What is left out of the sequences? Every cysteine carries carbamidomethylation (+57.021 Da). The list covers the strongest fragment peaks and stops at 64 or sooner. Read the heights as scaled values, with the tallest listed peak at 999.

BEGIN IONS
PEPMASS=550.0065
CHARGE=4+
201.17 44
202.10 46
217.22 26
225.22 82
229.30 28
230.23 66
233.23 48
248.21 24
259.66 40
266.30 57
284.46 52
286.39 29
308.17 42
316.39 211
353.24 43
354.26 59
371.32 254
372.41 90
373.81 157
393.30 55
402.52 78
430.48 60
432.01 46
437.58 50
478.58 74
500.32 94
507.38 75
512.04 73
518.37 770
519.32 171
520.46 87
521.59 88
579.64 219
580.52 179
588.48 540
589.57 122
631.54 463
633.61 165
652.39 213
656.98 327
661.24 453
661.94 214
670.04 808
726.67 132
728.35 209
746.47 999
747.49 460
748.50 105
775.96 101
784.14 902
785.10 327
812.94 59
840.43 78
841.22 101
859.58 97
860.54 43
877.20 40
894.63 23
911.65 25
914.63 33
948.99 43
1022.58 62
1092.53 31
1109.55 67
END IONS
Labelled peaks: no assignments
Leading candidate: unassigned
Measured neutral mass: 2195.997 Da

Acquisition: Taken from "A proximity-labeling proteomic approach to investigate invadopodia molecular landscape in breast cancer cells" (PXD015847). This one is from Homo sapiens. Sample details: strain: MDA-MB-231; material: cells; extract: avidin pulldown of biotinylated proteins. Proteolysis: trypsin. The spectra were recorded on LTQ Orbitrap Velos. Low-resolution MS/MS; allow 0.5 m/z on fragment masses.